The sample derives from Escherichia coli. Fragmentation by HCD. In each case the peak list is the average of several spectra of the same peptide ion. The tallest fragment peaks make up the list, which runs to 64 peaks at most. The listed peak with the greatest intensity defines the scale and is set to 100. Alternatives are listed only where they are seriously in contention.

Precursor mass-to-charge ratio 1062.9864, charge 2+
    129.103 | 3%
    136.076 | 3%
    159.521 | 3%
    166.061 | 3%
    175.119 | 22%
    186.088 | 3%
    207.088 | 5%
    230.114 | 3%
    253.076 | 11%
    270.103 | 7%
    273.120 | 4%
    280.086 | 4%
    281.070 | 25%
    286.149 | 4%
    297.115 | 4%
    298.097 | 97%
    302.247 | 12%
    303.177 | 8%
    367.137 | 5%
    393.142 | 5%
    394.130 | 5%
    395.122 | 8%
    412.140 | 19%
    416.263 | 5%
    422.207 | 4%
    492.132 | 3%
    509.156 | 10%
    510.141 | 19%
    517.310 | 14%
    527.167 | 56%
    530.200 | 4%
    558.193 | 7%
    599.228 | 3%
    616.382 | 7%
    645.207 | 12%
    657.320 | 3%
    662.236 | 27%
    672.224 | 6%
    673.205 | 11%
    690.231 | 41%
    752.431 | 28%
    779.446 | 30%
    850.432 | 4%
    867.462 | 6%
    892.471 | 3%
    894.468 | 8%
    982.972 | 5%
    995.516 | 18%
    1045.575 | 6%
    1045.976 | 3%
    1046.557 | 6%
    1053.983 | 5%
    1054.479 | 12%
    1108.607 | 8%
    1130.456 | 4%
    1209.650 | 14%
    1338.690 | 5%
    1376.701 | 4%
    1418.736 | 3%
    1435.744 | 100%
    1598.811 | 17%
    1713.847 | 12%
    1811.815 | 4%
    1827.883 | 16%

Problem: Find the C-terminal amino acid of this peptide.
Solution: Arginine, R.

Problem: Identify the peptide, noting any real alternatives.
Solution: C(cam)HNDYPETITDYVTLQR 99%

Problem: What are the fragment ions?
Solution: 136.076 Y immonium, 175.119 y1, 270.103 a2, 280.086 b2-H2O, 286.149 y2-NH3, 298.097 b2, 303.177 y2, 367.137 int(HND), 393.142 int(NDY), 394.130 b3-H2O, 412.140 b3, 416.263 y3, 509.156 b4-H2O, 510.141 b4-NH3, 517.310 y4, 527.167 b4, 530.200 int(HNDY), 616.382 y5, 657.320 int(PETITD), 662.236 a5, 672.224 b5-H2O, 673.205 b5-NH3, 690.231 b5, 779.446 y6, 894.468 y7, 982.972 y16 2+, 995.516 y8, 1053.983 p-H2O 2+, 1054.479 p-NH3 2+, 1108.607 y9, 1130.456 b9, 1209.650 y10, 1338.690 y11, 1435.744 y12, 1598.811 y13, 1713.847 y14, 1827.883 y15